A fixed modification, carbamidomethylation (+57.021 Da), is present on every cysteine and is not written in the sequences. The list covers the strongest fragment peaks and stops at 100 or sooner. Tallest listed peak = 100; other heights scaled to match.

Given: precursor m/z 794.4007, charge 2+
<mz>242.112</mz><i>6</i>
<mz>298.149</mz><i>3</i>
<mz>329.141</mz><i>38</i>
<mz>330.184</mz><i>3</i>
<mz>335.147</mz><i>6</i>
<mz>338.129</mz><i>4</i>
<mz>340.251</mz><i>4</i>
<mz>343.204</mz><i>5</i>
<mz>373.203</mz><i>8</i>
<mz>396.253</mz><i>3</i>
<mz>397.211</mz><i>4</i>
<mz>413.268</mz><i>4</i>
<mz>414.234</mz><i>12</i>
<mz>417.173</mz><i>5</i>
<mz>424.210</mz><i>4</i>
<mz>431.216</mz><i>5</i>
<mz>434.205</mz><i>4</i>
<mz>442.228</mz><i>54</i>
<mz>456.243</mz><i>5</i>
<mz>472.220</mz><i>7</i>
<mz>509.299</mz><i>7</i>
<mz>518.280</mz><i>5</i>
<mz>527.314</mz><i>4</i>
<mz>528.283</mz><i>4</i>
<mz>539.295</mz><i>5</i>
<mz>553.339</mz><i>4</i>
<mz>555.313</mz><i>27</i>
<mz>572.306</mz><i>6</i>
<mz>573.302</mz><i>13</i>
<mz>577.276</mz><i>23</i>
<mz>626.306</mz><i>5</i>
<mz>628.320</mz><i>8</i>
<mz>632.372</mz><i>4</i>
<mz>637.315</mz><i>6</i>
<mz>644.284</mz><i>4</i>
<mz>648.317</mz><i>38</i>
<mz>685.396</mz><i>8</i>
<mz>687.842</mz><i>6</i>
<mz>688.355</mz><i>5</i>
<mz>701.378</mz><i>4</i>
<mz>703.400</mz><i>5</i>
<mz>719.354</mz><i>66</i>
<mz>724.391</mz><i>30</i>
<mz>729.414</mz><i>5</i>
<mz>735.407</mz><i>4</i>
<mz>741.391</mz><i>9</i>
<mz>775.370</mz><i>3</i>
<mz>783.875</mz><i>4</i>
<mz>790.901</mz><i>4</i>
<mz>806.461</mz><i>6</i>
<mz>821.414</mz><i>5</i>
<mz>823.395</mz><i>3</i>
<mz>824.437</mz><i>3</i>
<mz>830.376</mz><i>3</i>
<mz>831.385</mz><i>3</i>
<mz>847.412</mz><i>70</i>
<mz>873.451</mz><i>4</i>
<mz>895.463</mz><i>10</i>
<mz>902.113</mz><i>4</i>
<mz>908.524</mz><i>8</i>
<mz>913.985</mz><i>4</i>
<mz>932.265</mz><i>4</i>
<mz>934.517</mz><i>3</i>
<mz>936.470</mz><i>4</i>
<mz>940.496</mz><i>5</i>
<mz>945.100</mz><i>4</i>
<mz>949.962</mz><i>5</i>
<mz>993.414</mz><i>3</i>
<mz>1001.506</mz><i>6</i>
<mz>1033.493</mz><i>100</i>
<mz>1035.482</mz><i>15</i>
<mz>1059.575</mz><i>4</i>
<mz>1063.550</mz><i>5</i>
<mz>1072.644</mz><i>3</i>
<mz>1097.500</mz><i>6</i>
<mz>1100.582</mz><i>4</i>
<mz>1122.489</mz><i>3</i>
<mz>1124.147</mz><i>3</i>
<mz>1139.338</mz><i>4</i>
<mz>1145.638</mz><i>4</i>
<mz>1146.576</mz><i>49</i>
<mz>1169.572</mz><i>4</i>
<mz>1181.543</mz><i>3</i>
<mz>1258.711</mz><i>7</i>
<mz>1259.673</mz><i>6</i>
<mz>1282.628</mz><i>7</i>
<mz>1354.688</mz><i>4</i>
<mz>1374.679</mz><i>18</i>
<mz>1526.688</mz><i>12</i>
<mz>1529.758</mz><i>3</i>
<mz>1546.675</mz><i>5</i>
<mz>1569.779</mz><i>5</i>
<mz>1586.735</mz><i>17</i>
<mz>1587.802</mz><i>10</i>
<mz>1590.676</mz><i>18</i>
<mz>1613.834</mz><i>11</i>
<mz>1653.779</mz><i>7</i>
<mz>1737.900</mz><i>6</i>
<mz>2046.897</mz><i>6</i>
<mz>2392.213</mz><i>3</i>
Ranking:
* NVDILWQAAEICR (prob. 99%)
Modifications: only the fixed ones
Elemental formula: C69H110N20O21S
Calculated mass: 1586.7875 Da
Share of listed intensity explained: 54%
Protein match: Inositol polyphosphate-4-phosphatase type I A (INPP4A, Q96PE3)
Protein's organism: Homo sapiens
Neutral mass: 1586.787 Da
Order taken from the database: N1-V2, E10-I11, C12-R13
Fragment matches: {"y2": 335.147, "y4": 577.276, "y5": 648.317, "y6": 719.354, "y7": 847.412, "y7^2": 424.210, "y8": 1033.493, "y9": 1146.576, "y10": 1259.673, "y11": 1374.679, "y11^2": 687.842, "b3": 329.141, "b4": 442.228, "b5": 555.313, "b6": 741.391, "b8": 940.496, "y7-NH3": 830.376, "a4": 414.234, "precursor": 1587.802, "internal-DILW": 528.283}

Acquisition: Organism of origin: Homo sapiens. The peptides result from digestion with trypsin. The data come from timsTOF Pro. Peaks come from MaxQuant's processed lists, in which most multiply charged fragments are given as 1+.